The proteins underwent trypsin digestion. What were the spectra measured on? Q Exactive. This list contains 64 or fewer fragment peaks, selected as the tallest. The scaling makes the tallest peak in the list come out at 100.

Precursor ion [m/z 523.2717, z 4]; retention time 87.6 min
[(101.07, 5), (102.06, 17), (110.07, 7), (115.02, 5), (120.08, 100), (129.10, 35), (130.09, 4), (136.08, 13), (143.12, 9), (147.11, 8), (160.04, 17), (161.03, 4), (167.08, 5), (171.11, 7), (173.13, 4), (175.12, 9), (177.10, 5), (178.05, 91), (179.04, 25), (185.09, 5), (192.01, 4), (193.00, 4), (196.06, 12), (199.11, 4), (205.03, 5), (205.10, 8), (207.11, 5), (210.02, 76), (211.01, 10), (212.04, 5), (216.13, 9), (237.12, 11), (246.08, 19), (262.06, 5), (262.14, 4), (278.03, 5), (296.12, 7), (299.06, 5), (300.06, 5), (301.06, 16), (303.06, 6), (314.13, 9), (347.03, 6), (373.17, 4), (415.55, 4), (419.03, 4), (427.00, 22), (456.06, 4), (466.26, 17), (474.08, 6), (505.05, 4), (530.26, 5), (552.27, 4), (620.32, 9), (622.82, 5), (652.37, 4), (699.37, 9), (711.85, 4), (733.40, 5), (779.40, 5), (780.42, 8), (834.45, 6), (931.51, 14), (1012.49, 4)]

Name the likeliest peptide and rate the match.
FGLSKPSEPSEPTITKEDK
Match confidence: secure
Alternative assignments: none

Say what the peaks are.
mz,ion
102.06,imm(E)
120.08,imm(F)
129.10,y1-H2O
130.09,y1-NH3
147.11,y1
177.10,a2
205.10,b2
262.14,y2
296.12,internal-PSE-H2O
314.13,internal-PSE
373.17,y3-H2O
415.55,y11^3
466.26,y8^2
620.32,y5
622.82,y11^2
733.40,y6
834.45,y7
931.51,y8

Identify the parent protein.
Titin (TTN, Q8WZ42, Homo sapiens), residues 32127 to 32145.

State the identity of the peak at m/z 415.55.
m/z 415.55: y11^3, the last 11 residues (PSEPTITKEDK), charge 3+.